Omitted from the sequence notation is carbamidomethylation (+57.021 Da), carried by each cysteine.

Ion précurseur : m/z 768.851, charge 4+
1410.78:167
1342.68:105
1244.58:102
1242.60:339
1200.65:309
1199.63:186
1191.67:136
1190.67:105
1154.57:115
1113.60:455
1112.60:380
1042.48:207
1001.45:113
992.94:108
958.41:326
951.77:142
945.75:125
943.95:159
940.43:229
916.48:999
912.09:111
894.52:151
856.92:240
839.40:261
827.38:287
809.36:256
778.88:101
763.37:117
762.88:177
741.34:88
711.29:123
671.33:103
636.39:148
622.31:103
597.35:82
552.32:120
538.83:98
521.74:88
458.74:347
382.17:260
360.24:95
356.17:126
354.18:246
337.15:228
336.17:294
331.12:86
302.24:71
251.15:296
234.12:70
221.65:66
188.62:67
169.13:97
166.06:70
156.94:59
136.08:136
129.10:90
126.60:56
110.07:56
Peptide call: FAHPADSTMIDTNDNTVTVCMDYIKGR, 90%
Chemical formula: C129H202N36O45S3
Labelled peaks: 360.24 y3, 636.39 y5, 1042.48 y8, 521.74 y8^2+, 1242.60 y10, 671.33 y11^2+, 778.88 y13^2+, 943.95 y16^2+, 1001.45 y17^2+, 356.17 b3, 827.38 b8, 958.41 b9, 992.94 y17-17^2+, 809.36 b8-18, 331.12 DTN internal, 110.07 imm H, 136.08 imm Y
Probably mixed in: LHCLKLQPLSPVPSDIEISR, 3+, precursor 768.09. Ions: 251.15 b2, 916.48 y8, 1112.60 y10, 1190.67 b10, 1199.63 y11

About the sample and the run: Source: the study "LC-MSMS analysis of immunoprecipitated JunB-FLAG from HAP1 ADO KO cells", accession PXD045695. This one is from Homo sapiens. The study asks whether N-terminal cysteine proteins are acetylated by NatA or oxidised by the oxygen-sensing enzyme ADO. Here, FLAG-tagged JunB was immunoprecipitated from ADO knockout HAP1 cells treated with control siRNA or siRNA against NAA10 or NAA20, with two biological replicates each. The JunB N-terminal acetylation status was then determined by LC-MS/MS. The sample: strain: HAP1; material: cells; genotype: ADO knockout, transfected with JUNB-FLAG plasmid; health: chronic myelogenous leukemia derived cell line; treatment: non-targeting control siRNA; dose: 25 nM siRNA; medium: IMDM; extract: JUNB-FLAG immunoprecipitation (Flag-Trap), Arg-C digest. Instrument: Orbitrap Eclipse, HCD.